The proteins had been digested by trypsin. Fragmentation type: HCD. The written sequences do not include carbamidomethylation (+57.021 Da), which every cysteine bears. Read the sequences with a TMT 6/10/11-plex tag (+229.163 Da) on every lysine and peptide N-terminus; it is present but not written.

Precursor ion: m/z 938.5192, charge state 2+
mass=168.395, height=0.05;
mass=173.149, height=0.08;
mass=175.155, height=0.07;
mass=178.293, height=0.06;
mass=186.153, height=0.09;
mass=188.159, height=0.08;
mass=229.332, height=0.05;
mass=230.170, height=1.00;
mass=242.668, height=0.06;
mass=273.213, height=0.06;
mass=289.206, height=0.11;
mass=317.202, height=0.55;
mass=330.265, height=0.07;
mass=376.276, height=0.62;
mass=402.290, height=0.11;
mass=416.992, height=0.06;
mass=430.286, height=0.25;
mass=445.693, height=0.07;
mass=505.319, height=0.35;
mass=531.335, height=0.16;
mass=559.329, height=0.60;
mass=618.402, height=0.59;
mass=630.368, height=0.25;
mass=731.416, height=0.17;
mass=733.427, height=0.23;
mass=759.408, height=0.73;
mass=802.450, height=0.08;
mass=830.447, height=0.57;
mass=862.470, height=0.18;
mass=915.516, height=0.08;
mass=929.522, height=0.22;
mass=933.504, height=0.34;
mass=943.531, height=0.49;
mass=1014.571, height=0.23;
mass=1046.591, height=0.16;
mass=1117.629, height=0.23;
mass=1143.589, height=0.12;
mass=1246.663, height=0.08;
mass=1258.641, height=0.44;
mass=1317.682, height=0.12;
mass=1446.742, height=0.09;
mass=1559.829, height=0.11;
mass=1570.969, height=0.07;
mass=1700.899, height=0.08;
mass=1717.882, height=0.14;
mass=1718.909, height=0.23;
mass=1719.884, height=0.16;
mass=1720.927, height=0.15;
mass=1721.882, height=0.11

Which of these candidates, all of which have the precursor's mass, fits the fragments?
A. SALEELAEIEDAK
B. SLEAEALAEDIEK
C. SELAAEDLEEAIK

The answer is SLEAEALAEDIEK, option B.

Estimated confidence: 0.99
Marked peaks: intact tag = 230.170, b5 = 759.408, y1 = 376.276, b3 = 559.329, y3 = 618.402, b6 = 830.447, b1 = 317.202, b7 = 943.531, b10 = 1258.641, y2 = 505.319, y6 = 933.504, b4 = 630.368, b2 = 430.286, y8 = 1117.629, y4 = 733.427, b8 = 1014.571, p-18^2 = 929.522, y5 = 862.470, a5 = 731.416, y7 = 1046.591, a3 = 531.335, a2 = 402.290, a1 = 289.206, y12 = 1559.829, y11 = 1446.742, y9 = 1246.663, a6 = 802.450